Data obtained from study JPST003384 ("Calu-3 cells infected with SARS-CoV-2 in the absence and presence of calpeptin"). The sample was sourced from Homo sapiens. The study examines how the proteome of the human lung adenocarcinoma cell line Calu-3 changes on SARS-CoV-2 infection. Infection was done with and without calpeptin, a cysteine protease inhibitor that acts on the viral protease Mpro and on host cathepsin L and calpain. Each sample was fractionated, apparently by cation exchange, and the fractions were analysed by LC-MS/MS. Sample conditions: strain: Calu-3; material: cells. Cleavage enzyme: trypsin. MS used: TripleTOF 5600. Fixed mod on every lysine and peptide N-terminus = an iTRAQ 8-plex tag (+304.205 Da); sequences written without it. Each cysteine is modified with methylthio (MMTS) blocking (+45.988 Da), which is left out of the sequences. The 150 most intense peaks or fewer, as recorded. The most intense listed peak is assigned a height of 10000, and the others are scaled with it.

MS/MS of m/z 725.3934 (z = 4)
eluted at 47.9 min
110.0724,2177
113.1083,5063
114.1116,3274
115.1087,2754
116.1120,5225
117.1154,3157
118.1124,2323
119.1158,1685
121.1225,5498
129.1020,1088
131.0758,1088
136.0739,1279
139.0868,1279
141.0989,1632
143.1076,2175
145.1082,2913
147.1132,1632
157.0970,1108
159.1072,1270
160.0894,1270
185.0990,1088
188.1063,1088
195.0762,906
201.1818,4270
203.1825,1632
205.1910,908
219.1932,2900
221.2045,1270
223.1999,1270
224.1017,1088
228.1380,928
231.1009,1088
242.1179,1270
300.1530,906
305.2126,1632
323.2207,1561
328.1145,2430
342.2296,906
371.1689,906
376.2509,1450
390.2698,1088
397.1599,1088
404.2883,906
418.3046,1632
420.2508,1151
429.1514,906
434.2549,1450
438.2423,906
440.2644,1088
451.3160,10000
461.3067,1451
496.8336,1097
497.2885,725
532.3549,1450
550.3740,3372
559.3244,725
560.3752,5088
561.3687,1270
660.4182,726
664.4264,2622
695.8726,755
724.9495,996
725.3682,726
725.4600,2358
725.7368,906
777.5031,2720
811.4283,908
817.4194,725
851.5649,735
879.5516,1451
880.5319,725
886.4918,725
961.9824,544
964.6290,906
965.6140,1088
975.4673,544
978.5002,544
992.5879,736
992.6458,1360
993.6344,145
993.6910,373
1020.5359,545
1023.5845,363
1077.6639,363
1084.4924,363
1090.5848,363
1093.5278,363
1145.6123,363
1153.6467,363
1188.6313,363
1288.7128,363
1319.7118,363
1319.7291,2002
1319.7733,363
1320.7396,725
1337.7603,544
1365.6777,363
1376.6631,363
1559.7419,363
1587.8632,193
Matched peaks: 113.1083 [tag reporter]; 114.1116 [tag reporter]; 115.1087 [tag reporter]; 116.1120 [tag reporter]; 117.1154 [tag reporter]; 118.1124 [tag reporter]; 119.1158 [tag reporter]; 121.1225 [tag reporter]; 440.2644 [b5²⁺]; 451.3160 [y1]; 461.3067 [b1]; 550.3740 [y2]; 560.3752 [b2]; 664.4264 [y3]; 695.8726 [b10²⁺]; 777.5031 [y4]; 879.5516 [b5]; 992.5879 [b6]; 1319.7291 [b9]; 1320.7396 [b9+i]
Match: RVTFALPDDAETEDTGVLNVK, strong, 90%
Modified residues: only the fixed ones
Precursor error: -5.2 ppm
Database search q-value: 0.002
Taxon: Homo sapiens
Order not fixed by the main ion series: T3-A5, P7-D9, E11-V17